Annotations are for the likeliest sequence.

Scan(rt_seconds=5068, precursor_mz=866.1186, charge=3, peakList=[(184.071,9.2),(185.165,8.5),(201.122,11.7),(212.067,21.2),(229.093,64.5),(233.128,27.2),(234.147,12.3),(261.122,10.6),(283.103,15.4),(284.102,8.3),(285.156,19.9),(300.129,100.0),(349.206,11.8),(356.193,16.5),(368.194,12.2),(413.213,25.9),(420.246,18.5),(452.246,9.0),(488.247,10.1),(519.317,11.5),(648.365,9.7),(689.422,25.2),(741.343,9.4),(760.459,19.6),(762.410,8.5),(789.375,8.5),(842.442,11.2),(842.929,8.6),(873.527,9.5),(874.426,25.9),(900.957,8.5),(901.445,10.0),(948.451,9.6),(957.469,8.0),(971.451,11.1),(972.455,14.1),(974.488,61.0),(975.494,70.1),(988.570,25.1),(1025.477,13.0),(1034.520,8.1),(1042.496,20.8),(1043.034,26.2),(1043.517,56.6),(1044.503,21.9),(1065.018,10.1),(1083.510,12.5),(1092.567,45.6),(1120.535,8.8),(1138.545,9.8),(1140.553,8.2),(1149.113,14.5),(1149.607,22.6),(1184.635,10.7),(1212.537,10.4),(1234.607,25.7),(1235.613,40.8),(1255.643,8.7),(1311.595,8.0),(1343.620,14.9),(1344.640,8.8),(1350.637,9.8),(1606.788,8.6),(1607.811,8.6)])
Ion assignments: 349.206 -> y3 +TTK | 420.246 -> y4 +A | 519.317 -> y5 +V | 689.422 -> y7 +GL | 760.459 -> y8 +A | 873.527 -> y9 +L | 988.570 -> y10 +D | 900.957 -> y17++ | 1043.034 -> y20++ +GNI | 1092.567 -> y21++ +V | 1149.113 -> y22++ +I | 1184.635 -> y23++ +A | 229.093 -> b2 +NN | 300.129 -> b3 +A | 413.213 -> b4 +I | 1034.520 -> y20-NH3++ | 212.067 -> b2-NH3 | 283.103 -> b3-NH3 | 1120.535 -> b11-NH3 | 1234.607 -> b12-H2O | 285.156 -> internal GNI | 1149.607 -> y22++ M+1
Proposed peptide: NNAIVGNIGHFDNEIDLAGLVATTK 0.99
Calculated mass: 2595.3293 Da | Source protein: Adenosylhomocysteinase (SAH1, D7G8Q4) | Position in protein: 337-361 | Measured neutral mass: 2595.334 Da | Residues the ladder does not order: G6-I8, G9-I15, G19-L20, T23-K25

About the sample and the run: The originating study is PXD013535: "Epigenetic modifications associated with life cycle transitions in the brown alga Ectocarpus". Species of origin: Ectocarpus siliculosus. Sample conditions: strain: Ec32; material: histones from isolated nuclei; extract: acid-extracted histones, SDS-PAGE gel band, protease digest. Protease used: trypsin. Tandem mass spectra were obtained on Q Exactive HF-X by means of HCD fragmentation.